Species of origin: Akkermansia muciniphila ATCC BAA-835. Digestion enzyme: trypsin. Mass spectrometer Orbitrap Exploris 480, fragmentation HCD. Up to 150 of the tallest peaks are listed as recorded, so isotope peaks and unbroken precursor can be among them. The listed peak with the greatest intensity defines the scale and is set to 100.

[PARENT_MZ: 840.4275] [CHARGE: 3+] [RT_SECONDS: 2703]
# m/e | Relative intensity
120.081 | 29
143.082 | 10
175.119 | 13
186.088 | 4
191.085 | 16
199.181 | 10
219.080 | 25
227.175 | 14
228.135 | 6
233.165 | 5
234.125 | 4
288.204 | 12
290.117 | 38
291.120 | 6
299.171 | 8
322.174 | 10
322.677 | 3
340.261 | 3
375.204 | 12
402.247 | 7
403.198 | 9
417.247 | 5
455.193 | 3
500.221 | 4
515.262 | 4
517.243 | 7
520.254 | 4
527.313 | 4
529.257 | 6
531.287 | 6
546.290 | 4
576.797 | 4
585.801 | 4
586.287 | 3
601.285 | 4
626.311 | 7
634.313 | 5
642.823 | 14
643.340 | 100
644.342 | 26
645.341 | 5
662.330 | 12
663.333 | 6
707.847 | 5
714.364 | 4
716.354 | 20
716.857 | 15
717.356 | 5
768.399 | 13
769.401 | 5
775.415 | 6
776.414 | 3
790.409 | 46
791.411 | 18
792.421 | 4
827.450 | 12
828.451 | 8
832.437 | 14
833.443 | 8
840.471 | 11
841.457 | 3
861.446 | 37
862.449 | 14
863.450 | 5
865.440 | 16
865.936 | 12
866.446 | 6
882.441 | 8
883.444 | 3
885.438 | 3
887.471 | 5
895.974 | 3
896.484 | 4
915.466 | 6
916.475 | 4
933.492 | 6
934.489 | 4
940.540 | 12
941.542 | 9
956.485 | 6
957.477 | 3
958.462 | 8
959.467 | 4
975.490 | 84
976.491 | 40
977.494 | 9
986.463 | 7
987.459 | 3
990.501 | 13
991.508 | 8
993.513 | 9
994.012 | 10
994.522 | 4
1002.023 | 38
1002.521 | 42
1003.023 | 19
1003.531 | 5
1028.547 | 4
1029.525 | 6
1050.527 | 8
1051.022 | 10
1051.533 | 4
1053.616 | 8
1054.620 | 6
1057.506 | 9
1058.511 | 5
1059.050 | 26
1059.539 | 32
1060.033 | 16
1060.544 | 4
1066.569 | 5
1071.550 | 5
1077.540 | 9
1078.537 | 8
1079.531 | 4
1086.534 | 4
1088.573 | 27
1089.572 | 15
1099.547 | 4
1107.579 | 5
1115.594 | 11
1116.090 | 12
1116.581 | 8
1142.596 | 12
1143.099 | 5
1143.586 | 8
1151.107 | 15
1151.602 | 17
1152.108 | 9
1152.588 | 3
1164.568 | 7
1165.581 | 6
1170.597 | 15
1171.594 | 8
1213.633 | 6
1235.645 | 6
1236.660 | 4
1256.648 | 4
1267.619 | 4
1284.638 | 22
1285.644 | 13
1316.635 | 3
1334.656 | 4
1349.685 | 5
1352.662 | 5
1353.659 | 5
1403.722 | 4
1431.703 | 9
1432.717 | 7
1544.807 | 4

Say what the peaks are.
ion	m/z
y1 +R	175.12
y2 +I	288.20
y3 +E	417.25
y4 +E	546.29
y5 +P	643.34
y5^2	322.17
y6 +F	790.41
y7 +A	861.45
y8 +N	975.49
y9 +L	1088.57
y10 +F	1235.65
y11 +N	1349.69
y15^2	895.97
y17^2 +PD	1002.02
y18^2 +N	1059.05
y19^2 +L	1115.59
y20^2 +A	1151.11
b2 +SM	219.08
b3 +A	290.12
b4 +L	403.20
b5 +N	517.24
b10	1057.51
b10^2	529.26
b11 +L	1170.60
b11^2	585.80
b12 +N	1284.64
b12^2	642.82
b13 +F	1431.70
b13^2	716.35
b14 +L	1544.81
b16^2 +NA	865.44
y5-NH3	626.31
y8-NH3	958.46
y9-NH3	1071.55
y15-NH3^2	887.47
y17-NH3^2	993.51
y18-NH3^2	1050.53
y20-NH3^2	1142.60
b5-NH3	500.22
b10-H2O^2	520.25
b11-H2O	1152.59
b11-H2O^2	576.80
b12-NH3	1267.62
b12-NH3^2	634.31
b13-NH3^2	707.85
b21-NH3^2	1164.57
a2	191.09
a4	375.20
a12	1256.65
int. NA	186.09
int. LN	228.14
int. ALN	299.17
imm(F)	120.08
b3 M+1	291.12
y5^2 M+1	322.68
y5 M+1	644.34
y5 M+2	645.34
b13^2 M+1	716.86
b13^2 M+2	717.36
y6 M+1	791.41
y6 M+2	792.42
y7 M+1	862.45
y7 M+2	863.45
b16^2 M+1	865.94
y8-NH3 M+1	959.47
y8 M+1	976.49
y8 M+2	977.49
y17-NH3^2 M+1	994.01
y17-NH3^2 M+2	994.52
y17^2 M+1	1002.52
y17^2 M+2	1003.02
y17^2 M+3	1003.53
y18-NH3^2 M+1	1051.02
b10 M+1	1058.51
y9 M+1	1089.57
y19^2 M+1	1116.09
y20-NH3^2 M+1	1143.10
y20^2 M+1	1151.60
y20^2 M+2	1152.11
b11 M+1	1171.59
b12 M+1	1285.64
b13 M+1	1432.72

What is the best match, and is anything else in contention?
SMALNPDRATLNFLNAFPEEIR (very strong, 99%)
Likely co-fragmented peptide: ILLTEQEILLSTSSGTGLMEGAVR, 3+, precursor 840.12. Ions: b2 227.18, b3 340.26, y4 402.25, y5 531.29, y6 662.33, y7 775.42, b7 827.45, y8 832.44, b8 940.54, y10 990.50, b9 1053.62, y11 1077.54